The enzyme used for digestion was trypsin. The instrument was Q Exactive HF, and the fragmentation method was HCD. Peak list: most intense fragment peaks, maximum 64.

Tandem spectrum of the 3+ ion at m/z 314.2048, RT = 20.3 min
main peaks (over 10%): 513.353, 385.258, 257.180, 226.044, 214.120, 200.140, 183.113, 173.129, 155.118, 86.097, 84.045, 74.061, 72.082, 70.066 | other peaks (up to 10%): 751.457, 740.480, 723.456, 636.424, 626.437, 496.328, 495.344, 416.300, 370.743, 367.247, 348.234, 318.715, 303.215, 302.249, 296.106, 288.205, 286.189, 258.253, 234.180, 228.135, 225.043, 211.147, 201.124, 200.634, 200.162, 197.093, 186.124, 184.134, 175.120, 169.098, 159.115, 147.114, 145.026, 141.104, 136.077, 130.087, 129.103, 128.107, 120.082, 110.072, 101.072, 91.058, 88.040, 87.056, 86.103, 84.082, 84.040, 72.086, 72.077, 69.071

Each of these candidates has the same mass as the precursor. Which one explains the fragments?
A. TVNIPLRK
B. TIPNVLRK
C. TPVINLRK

A (TVNIPLRK). Matched b and y ions stand at 10 for A, 4 for B and 4 for C.

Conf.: confident
Interpreted peaks: 147.114 = y1+ | 74.061 = y1++ | 303.215 = y2+ | 416.300 = y3+ | 513.353 = y4+ | 257.180 = y4++ | 626.437 = y5+ | 740.480 = y6+ | 370.743 = y6++ | 201.124 = b2+ | 129.103 = y1-H2O+ | 130.087 = y1-NH3+ | 286.189 = y2-NH3+ | 200.140 = y3-NH3++ | 495.344 = y4-H2O+ | 496.328 = y4-NH3+ | 723.456 = y6-NH3+ | 183.113 = b2-H2O+ | 173.129 = a2+ | 186.124 = internal-VN-CO | 211.147 = internal-IP | 214.120 = internal-VN | 228.135 = internal-NI | 367.247 = internal-PLR | 70.066 = Imm-P | 72.082 = Imm-V | 84.082 = Imm-K-NH3 | 86.097 = Imm-L/I | 87.056 = Imm-N